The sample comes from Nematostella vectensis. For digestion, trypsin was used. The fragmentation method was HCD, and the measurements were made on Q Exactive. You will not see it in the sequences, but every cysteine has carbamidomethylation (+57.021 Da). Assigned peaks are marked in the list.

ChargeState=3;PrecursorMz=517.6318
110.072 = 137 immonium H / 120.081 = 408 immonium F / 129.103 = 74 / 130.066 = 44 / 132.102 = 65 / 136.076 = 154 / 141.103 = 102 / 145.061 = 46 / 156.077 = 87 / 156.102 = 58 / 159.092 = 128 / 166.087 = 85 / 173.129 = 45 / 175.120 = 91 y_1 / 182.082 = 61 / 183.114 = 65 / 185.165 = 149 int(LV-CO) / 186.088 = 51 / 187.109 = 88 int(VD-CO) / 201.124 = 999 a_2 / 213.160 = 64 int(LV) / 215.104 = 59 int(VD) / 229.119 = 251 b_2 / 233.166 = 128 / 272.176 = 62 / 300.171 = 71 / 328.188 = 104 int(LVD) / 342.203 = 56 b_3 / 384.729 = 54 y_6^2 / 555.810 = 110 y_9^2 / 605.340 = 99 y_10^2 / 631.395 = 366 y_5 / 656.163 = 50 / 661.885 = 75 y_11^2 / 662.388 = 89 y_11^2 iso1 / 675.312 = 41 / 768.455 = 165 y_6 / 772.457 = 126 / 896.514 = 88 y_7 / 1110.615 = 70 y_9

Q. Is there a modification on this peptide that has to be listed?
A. Nope.

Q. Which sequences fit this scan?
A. DILVDVQHPFIVR - near certain, 99%

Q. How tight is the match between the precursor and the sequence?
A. The computed m/z is 517.6278; the error is therefore +7.7 ppm.